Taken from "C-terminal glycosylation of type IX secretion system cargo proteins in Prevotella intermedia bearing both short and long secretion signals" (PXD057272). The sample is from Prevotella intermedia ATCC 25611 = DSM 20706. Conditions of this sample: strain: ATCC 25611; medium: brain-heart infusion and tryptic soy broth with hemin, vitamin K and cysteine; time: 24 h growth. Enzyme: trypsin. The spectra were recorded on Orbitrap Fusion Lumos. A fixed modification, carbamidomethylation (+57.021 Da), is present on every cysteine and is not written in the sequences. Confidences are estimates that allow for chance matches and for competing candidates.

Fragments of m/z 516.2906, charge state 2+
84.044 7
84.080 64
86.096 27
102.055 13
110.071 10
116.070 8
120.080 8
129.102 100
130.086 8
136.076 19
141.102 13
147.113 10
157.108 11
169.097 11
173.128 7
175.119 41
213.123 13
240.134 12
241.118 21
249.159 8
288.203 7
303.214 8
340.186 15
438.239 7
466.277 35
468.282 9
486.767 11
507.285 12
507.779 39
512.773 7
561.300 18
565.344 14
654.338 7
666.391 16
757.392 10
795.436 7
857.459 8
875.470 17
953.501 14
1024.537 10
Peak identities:
- y(1), 175.119
- y(8), 875.470
- y(8)^2, 438.239
- b(8), 857.459
- y(1)-H2O, 157.108
- precursor-H2O^2, 507.285
- precursor-NH3^2, 507.779
- Q-NH3 immonium, 84.044
- L/I immonium, 86.096
- F immonium, 120.080
Proposed peptides: {"RPFGSLAQR": "90%"}
Molecular formula: C45H74N16O12 | Monoisotopic mass: 1030.5672 Da | Error: -0.5 ppm | Intensity explained: 26% | Bonds covered: 2 of 8 | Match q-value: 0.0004 | Stretches of unproven order: P2-Q8